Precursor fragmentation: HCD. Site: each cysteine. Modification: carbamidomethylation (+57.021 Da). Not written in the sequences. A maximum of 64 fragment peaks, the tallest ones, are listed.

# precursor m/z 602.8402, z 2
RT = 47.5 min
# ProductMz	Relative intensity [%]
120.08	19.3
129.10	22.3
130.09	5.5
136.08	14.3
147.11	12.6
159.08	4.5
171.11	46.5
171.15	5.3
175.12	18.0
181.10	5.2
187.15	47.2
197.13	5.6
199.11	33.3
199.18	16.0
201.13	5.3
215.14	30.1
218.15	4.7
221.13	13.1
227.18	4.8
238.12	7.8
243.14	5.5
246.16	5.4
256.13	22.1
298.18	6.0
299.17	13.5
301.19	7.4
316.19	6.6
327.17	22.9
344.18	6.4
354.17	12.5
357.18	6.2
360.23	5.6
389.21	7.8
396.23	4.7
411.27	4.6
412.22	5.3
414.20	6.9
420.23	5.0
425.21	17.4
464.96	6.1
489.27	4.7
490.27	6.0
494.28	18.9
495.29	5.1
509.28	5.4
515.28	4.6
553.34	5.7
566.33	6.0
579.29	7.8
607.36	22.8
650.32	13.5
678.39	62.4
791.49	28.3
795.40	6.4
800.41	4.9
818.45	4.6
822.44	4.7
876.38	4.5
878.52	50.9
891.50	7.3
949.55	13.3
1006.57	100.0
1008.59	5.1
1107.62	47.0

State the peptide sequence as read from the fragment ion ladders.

A neutral mass of 1203.666 Da follows from the precursor at m/z 602.8402 with charge 2+.

With water plus a proton (19.018) as the starting point, the y ladder from the C-terminus reads:
y1 175.12: +156.10 = R
y2 246.16: +71.04 = A
y4 494.28: +248.12 = perhaps F + T (order unknown)
y5 607.36: +113.08 = L/I
y6 678.39: +71.03 = A
y7 791.49: +113.10 = L/I
y8 878.52: +87.03 = S
y9 949.55: +71.03 = A
y10 1006.57: +57.02 = G
y11 1107.62: +101.05 = T
From the final y ion to the whole peptide (MH+): 97.05 = P

From a start of one proton (1.007), the b ions read from the N-terminal end:
b2 199.11: +198.10 = perhaps P + T (order unknown)
b3 256.13: +57.02 = G
b4 327.17: +71.04 = A
b5 414.20: +87.03 = S

From these steps alone: PTGASLAL<gap 248.12>AR. Each L may be isoleucine.

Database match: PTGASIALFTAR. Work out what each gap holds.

FT accounts for the 248.12 gap (calc. 248.116).
Total: 1203.661 Da calculated, 1203.666 Da from the precursor.

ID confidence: firm
Assignments:
imm(F) 120.08
int TG 159.08
a2 171.11
y1 175.12
b2-18 181.10
b2 199.11
int SI 201.13
b3-18 238.12
y2 246.16
b3 256.13
a4 299.17
b4 327.17
b5 414.20
y4 494.28
b6-18 509.28
y5 607.36
y6 678.39
y7 791.49
y8 878.52
y9 949.55
y10 1006.57
y11 1107.62